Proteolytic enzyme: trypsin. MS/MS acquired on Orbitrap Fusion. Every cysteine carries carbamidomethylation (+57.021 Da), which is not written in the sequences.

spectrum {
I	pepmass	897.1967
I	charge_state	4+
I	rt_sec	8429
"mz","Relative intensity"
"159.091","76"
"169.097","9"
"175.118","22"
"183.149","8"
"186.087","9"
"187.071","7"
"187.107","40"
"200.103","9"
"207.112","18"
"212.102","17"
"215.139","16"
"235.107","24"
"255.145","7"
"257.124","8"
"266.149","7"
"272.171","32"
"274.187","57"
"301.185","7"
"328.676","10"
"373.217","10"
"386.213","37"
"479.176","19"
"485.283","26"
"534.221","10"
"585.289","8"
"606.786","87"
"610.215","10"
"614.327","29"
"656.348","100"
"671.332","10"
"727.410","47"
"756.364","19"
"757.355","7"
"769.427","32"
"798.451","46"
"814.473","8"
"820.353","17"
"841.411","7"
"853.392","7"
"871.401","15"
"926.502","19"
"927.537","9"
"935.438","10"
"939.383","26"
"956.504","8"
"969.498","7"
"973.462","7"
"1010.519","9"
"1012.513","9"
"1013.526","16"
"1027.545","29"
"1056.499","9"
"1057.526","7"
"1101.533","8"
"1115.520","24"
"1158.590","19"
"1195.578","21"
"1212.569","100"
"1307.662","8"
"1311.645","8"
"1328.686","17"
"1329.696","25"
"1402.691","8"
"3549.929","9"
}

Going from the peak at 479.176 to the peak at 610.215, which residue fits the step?
The spacing comes out at 131.039. That corresponds to methionine (M), residue mass 131.040.

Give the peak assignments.
y1 (175.118), y2 (272.171), y3 (386.213), y4 (485.283), y5 (614.327), y6 (727.410), y7 (798.451), y8 (926.502), y9 (1027.545), y10 (1158.590), y12 (1328.686), b2 (235.107), b4 (479.176), b5 (610.215), b7 (820.353), b10 (1101.533), y2-NH3 (255.145), y9-NH3 (1010.519), a2 (207.112), y12 13C (1329.696)

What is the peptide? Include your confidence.
AYEDMPLPIACGQTISQPSVVGLMTQALEVNPR - 99%

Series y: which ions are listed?
y1, y2, y3, y4, y5, y6, y7, y8, y9, y10 and y12.

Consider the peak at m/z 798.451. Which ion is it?
The peak at m/z 798.451 is the ion y7, which here means the last 7 residues (ALEVNPR), charge 1+.